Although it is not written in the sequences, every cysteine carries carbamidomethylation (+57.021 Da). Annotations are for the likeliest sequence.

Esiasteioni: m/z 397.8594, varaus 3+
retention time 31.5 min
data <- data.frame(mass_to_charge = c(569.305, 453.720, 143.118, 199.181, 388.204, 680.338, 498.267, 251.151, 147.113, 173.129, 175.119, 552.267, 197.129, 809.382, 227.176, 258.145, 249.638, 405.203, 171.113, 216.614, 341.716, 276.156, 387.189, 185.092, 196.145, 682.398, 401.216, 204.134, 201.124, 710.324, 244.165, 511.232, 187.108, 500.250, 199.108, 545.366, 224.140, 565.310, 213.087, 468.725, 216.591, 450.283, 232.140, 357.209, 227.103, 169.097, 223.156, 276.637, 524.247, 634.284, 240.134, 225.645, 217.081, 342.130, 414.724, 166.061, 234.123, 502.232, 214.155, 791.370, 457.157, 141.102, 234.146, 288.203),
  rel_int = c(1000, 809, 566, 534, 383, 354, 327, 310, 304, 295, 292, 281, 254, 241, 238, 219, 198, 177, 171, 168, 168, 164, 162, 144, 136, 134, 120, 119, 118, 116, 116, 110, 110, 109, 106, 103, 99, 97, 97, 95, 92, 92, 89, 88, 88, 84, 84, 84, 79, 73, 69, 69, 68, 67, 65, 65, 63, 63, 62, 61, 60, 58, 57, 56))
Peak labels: 175.119 y1 +R, 450.283 y3 +FK, 225.645 y3++, 565.310 y4 +D, 680.338 y5 +D, 809.382 y6 +E, 453.720 y7++ +P, 511.232 y8++ +D, 171.113 b2 +AV, 791.370 y6-H2O, 502.232 y8-H2O++, 143.118 a2, 258.145 a3, 342.130 int(DPE), 457.157 int(DPED)
Match: AVDPEDDFKR
Confidence: high
Modified residues: none
Calculated monoisotopic mass: 1190.5568 Da
Precursor error: -0.3 ppm
Intensity explained: 29%
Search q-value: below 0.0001
Protein: EBNA1 binding protein 2 (EBNA1BP2, F1MUZ0)
Protein positions: 94-103
Protein's organism: Bos taurus
Precursor neutral mass: 1190.556 Da
Order not shown by the fragments: A1-V2, F8-K9

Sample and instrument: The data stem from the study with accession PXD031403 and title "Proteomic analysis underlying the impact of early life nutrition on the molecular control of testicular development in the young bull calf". The sample comes from Bos taurus. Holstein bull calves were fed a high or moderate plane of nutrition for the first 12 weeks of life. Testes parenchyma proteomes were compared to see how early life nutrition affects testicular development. Recorded for this sample: material: testes parenchyma. Peptides were produced with trypsin as the protease. Run on Q Exactive, fragmented with HCD.